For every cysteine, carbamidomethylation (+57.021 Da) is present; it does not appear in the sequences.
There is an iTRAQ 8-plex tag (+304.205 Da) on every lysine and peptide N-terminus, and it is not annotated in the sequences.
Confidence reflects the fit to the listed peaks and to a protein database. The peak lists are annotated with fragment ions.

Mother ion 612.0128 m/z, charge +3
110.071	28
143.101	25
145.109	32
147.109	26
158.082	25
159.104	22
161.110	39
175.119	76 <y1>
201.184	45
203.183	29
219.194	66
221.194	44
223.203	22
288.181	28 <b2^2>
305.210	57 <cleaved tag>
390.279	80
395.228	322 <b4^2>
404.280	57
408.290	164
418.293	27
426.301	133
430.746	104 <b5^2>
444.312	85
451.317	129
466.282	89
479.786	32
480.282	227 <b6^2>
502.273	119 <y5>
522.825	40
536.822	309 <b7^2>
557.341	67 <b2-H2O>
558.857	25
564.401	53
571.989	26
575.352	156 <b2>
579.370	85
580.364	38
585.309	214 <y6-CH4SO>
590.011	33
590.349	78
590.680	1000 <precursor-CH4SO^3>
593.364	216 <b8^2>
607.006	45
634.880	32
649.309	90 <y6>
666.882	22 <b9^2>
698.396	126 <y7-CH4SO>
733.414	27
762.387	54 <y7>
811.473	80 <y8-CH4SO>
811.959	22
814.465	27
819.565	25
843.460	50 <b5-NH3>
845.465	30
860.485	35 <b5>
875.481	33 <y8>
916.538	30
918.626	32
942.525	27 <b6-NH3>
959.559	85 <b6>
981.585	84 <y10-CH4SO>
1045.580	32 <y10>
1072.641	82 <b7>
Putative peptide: NRVDAVLIM(+15.99)GGNVR
Confidence: very strong
Chemical formula: C70[13C]7H136N25[15N]O23S
Calculated mass: 1833.0198 Da
Error: -1.7 ppm
Matched intensity: 67%
Cleavages seen: 8 of 13
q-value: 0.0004
Protein: 5'-Nucleotidase or metallophosphoesterase (PHATR_44174, B5Y5K9)
Organism: Phaeodactylum tricornutum
Order not fixed by the main ion series: N1-R2, V3-D4, G10-V13

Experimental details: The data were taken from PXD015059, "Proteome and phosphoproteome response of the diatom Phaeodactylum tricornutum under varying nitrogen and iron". The sample originates from Phaeodactylum tricornutum. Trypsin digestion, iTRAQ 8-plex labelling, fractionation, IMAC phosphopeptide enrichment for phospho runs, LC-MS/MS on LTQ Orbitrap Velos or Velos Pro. Sample conditions: material: cells. The peptides result from digestion with trypsin. Analysis was carried out on LTQ Orbitrap Velos.